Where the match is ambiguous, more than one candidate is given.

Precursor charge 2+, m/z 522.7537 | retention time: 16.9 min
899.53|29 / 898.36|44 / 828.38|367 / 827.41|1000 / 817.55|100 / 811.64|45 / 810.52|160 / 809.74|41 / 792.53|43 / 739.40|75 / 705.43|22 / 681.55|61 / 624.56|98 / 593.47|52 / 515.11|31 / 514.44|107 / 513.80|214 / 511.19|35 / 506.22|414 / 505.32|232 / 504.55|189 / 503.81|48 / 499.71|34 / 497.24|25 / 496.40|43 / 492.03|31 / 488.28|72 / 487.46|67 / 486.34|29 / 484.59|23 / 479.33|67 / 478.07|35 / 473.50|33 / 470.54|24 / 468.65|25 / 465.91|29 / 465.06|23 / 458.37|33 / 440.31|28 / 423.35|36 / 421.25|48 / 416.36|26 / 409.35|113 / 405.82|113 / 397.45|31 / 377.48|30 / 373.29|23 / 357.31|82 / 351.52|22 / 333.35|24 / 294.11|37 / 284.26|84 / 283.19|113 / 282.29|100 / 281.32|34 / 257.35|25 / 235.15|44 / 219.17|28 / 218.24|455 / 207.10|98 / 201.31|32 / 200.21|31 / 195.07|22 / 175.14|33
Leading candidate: AYADKYDAK
Assignment confidence: almost certain, 99%
Other contenders: none
Modified residues: none | Elemental formula: C47H69N11O16 | Calculated mass: 1043.4924 Da | Mass error: +0.5 ppm | Bonds covered: 6 of 8 | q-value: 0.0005 | Protein match: L-fucose isomerase (SAMN02745229_03250, A0A1M6BYV3) | Location: 34-42 | Protein's organism: Butyrivibrio fibrisolvens
Identified fragments:
mz,ion
200.21,y2-H2O
207.10,a2
218.24,y2
235.15,b2
333.35,y3
405.82,y7 2+
421.25,b4
479.33,y4-NH3
496.40,y4
513.80,precursor-H2O 2+
624.56,y5
739.40,y6
792.53,y7-H2O
810.52,y7
811.64,y7 13C
827.41,b7
828.38,b7 13C

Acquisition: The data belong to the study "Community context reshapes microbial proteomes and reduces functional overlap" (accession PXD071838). Seven gut bacterial species were grown in YCFA medium with wheat straw fiber or fructose as single cultures, pairwise cultures and four-member consortia to test how community partners reshape each species' proteome. Cell pellets and culture supernatants were profiled by GeLC-MS/MS or fractionated shotgun proteomics. Protease for the digest: trypsin. Fragmentation = CID. Expect fragment mass errors of up to 0.5 m/z.